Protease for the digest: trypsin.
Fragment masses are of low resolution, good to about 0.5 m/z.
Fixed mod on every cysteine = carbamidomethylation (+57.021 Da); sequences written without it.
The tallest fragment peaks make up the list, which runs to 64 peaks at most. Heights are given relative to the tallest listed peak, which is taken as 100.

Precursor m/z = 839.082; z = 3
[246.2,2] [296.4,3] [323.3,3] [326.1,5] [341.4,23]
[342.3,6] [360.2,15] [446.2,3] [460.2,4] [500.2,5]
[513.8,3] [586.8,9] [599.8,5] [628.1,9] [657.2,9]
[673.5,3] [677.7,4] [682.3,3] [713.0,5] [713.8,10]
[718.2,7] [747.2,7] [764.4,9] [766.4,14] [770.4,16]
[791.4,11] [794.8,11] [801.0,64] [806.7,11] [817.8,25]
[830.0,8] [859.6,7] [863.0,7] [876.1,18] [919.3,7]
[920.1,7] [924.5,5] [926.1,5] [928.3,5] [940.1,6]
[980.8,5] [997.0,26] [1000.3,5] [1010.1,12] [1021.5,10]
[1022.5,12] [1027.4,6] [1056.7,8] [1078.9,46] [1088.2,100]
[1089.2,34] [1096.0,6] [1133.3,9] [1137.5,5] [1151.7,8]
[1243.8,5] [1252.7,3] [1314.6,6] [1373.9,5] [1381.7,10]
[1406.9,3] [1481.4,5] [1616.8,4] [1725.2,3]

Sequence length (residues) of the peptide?
The peptide is 21 residues long.

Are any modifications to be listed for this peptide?
Modified: yes (oxidation on M3).

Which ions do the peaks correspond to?
341.4 = y3 +PPK | 791.4 = y7 | 940.1 = y16^2 | 997.0 = y17^2 +N | 1078.9 = y18^2 +Y | 801.0 = y20^3 +PM(+15.99) | 360.2 = b3 +DPM(+15.99) | 766.4 = b6 +YNE | 657.2 = b10^2 | 806.7 = b13^2 +IGQ | 863.0 = b14^2 +L | 1010.1 = b16^2 +FF | 1088.2 = b18^2 +GV

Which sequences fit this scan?
1. DPM(+15.99)YNEYLDRIGQLFFGVPPK - confident

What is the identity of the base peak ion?
m/z 1088.2 represents b18^2, namely the first 18 residues (DPMYNEYLDRIGQLFFGV), charge 2+.

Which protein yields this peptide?
Golgi to ER traffic protein 4 homolog (GET4, Q7L5D6), residues 269 to 289.